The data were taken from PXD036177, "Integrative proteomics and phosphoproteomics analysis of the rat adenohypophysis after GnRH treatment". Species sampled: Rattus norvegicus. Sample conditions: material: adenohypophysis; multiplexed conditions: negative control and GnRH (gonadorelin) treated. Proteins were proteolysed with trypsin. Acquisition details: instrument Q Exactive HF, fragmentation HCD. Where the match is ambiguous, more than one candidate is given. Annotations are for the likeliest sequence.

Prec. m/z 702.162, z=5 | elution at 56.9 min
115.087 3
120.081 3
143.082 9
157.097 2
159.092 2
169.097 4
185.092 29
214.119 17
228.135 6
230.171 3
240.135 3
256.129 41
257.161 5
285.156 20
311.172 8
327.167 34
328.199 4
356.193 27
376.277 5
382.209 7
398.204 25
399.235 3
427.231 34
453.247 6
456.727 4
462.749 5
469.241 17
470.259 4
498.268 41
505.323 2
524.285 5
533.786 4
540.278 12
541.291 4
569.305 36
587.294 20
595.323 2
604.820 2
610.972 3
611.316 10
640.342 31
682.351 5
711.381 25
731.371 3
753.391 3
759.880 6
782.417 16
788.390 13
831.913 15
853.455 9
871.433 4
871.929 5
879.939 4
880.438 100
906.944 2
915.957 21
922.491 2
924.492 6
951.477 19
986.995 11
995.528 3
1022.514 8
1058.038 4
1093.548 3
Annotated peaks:
internal AA-28: 115.087
internal AA: 143.082
a2: 157.097
internal AP: 169.097
b2: 185.092
internal AAA: 214.119
a3: 228.135
cleaved tag: 230.171
internal AAP: 240.135
b3: 256.129
internal AAAA: 285.156
internal AAAP: 311.172
b4: 327.167
y1: 376.277
b5: 398.204
internal ERL: 399.235
b6: 469.241
y2: 505.323
b7: 540.278
y15^3: 587.294
y16^3: 610.972
b8: 611.316
b9: 682.351
y11^2: 731.371
b10: 753.391
y12^2: 759.880
y13^2: 788.390
y14^2: 831.913
y15-17^2: 871.929
y15^2: 880.438
y16-18^2: 906.944
y16^2: 915.957
y17^2: 951.477
y18^2: 986.995
y19^2: 1022.514
y20^2: 1058.038
y21^2: 1093.548
ID: [Acetyl]-AAAAAAAAAAAAAAAAAAAAAAAAPSGGGGGEEERLEEK[TMT6plex]
Certainty: almost certain
Close rivals: none
Matched intensity: 62%
Bonds covered: 22 of 38
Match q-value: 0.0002
Protein: Isoform B of Methyl-CpG-binding protein 2 (Mecp2, Q00566-2)
Protein's organism: Rattus norvegicus
Neutral mass: 3505.774 Da